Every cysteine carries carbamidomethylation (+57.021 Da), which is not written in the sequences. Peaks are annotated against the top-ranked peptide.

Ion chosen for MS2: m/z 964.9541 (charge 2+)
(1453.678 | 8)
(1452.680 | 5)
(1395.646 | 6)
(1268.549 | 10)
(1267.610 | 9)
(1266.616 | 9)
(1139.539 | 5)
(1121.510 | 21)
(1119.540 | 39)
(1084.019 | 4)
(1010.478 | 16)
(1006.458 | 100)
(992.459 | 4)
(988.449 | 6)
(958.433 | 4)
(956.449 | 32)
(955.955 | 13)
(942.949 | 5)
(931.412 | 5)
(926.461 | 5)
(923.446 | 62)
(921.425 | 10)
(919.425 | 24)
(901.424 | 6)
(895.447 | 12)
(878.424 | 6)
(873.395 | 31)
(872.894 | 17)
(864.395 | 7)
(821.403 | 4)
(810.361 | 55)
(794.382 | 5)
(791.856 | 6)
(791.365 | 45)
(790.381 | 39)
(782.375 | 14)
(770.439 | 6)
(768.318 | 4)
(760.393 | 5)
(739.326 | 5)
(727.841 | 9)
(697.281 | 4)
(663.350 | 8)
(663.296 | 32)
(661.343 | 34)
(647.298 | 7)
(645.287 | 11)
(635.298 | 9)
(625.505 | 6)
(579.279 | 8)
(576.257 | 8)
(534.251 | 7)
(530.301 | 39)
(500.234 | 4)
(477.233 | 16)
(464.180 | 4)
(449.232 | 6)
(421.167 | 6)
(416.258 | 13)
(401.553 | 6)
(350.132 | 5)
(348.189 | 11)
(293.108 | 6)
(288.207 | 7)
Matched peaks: y2 at 288.207, y3 at 416.258, y4 at 530.301, y5 at 661.343, y6 at 790.381, y7 at 919.425, y8 at 1006.458, y9 at 1119.540, y10 at 1266.616, y11 at 1395.646, y12 at 1452.680, y13²⁺ at 791.365, y14²⁺ at 872.894, b3 at 348.189, b4 at 477.233, b5 at 534.251, b6 at 663.296, b7 at 810.361, b8 at 923.446, b9 at 1010.478, b10 at 1139.539, b11 at 1268.549, y7-H2O at 901.424, y8-H2O at 988.449, b6-H2O at 645.287, b9-H2O at 992.459, b10-H2O at 1121.510, a6 at 635.298, a8 at 895.447, parent-H2O²⁺ at 955.955, parent-NH3²⁺ at 956.449, YEG internal at 350.132, y14²⁺+i at 873.395, y10+i at 1267.610, y12+i at 1453.678
Best hit: ALYEGEFLSEEMNQLR
Confidence in the match: almost certain
Molecular formula: C84H129N21O29S
Calculated monoisotopic mass: 1927.8986 Da
Cleavages seen: 13 of 15
Measured neutral mass: 1927.894 Da
Order not shown by the fragments: A1-L2, L15-R16

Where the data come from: Taxonomy: Mycobacterium phage Bxb1. Enzyme used for proteolysis: trypsin. The instrument used was timsTOF Pro 2.